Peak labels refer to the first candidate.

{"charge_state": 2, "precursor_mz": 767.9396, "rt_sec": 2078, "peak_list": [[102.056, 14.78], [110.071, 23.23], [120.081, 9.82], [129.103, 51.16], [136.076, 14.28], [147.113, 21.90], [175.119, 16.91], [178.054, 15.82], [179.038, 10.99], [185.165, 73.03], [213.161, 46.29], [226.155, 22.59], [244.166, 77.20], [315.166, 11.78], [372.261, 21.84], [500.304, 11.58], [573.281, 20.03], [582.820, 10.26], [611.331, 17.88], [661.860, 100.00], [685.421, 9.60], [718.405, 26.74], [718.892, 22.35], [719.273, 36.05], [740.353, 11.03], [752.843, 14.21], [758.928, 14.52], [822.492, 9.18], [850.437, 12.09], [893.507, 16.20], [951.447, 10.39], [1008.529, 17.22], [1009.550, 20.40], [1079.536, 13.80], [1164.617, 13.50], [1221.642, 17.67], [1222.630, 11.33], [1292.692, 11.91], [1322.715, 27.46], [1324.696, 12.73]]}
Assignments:
102.056: imm(E)
110.071: imm(H)
129.103: y1-H2O
147.113: y1
185.165: a2
213.161: b2
226.155: y2-H2O
244.166: y2
315.166: internal TGGV
372.261: y3
582.820: y11(2+)
611.331: y12(2+)
661.860: y13(2+)
685.421: y6
718.405: y14(2+)
758.928: prec-H2O(2+)
822.492: y7
850.437: b9
893.507: y8
1008.529: y9
1164.617: y11
1221.642: y12
1322.715: y13
Assignment: VLTGGVDAHALEKPK
Probability correct: 99%
Monoisotopic mass: 1533.8515 Da | Precursor error: +8.6 ppm | Precursor neutral mass: 1533.865 Da

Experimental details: Enzymatic digestion was performed using trypsin. Acquisition details: instrument Q Exactive, fragmentation HCD.